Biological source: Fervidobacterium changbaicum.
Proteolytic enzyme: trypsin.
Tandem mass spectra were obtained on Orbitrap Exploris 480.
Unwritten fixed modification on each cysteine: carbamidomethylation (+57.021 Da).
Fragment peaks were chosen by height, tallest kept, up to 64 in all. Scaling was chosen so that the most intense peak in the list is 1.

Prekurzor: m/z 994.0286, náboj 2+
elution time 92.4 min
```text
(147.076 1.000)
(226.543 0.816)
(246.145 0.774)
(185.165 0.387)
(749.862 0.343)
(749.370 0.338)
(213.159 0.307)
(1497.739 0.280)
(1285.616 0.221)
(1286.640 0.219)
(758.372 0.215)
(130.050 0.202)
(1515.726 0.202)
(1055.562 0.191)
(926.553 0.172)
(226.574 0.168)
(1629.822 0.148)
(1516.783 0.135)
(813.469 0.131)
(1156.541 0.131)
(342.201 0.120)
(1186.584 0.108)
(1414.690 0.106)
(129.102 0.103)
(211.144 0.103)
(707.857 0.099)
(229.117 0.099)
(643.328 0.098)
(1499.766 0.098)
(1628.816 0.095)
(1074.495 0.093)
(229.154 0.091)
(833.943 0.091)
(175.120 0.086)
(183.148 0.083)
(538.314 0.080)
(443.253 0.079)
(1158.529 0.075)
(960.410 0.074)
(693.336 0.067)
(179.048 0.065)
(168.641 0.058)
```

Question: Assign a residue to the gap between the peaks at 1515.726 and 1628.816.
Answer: It works out to 113.090, which fits leucine or isoleucine (L/I) (residue mass 113.084).

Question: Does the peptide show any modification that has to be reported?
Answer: The answer is no.

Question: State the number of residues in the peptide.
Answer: 17 residues.

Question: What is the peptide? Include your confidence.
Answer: IVETLKELEDDETLIVQ
Confidence in the match: firm

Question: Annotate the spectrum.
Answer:
130.050	y1-NH3
147.076	y1
185.165	a2
213.159	b2
229.117	y2-NH3
246.145	y2
342.201	b3
443.253	b4
643.328	b11^2
749.370	b13-H2O^2
749.862	b13-NH3^2
758.372	b13^2
813.469	b7
926.553	b8
1285.616	y11-H2O
1414.690	b12
1497.739	b13-H2O
1515.726	b13
1628.816	b14
1629.822	b14+i